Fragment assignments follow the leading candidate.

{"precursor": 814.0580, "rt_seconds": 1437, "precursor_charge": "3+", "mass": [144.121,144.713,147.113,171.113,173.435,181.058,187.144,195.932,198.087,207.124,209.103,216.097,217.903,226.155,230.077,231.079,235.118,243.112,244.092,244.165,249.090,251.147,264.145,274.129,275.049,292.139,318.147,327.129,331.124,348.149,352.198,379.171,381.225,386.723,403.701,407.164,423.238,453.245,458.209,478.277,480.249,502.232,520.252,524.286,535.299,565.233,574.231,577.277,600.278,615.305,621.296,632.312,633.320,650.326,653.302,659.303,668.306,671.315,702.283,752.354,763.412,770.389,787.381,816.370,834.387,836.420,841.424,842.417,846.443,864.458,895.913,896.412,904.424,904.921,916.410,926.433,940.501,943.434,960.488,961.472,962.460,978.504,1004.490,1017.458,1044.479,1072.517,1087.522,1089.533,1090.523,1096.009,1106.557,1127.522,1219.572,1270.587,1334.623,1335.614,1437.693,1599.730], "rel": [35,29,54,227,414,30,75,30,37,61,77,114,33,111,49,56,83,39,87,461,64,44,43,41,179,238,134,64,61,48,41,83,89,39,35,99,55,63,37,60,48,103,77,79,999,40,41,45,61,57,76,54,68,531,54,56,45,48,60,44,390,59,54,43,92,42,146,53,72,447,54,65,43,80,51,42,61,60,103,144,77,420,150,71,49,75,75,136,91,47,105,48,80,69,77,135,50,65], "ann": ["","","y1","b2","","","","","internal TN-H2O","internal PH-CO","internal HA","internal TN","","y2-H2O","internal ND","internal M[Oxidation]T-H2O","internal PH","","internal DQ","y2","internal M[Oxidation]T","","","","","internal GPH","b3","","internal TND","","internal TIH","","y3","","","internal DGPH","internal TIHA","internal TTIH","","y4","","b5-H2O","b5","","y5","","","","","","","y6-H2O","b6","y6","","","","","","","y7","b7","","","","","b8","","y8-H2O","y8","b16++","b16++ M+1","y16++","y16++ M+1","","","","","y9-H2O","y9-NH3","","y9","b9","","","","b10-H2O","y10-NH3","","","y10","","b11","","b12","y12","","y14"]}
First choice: GLM[Oxidation]TTIHAYTNDQNTLDGPHPK (99%)
Molecular formula: C104H162N30O36S
Monoisotopic mass: 2439.1489 Da
Precursor mass error: +1.4 ppm
Backbone bonds with an ion: 19 of 21
Protein: Glyceraldehyde-3-phosphate dehydrogenase (gapA, Q181T9)
Organism: Clostridioides difficile
Observed mass: 2439.152 Da

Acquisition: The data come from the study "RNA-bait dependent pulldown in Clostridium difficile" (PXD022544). The sample analysed here came from Clostridioides difficile 630. Sample conditions: strain: 630; material: cell lysate; extract: RNA-bait pull-down eluate (streptavidin beads). Protease for the digest: trypsin. Spectra were recorded on Orbitrap Fusion using HCD fragmentation.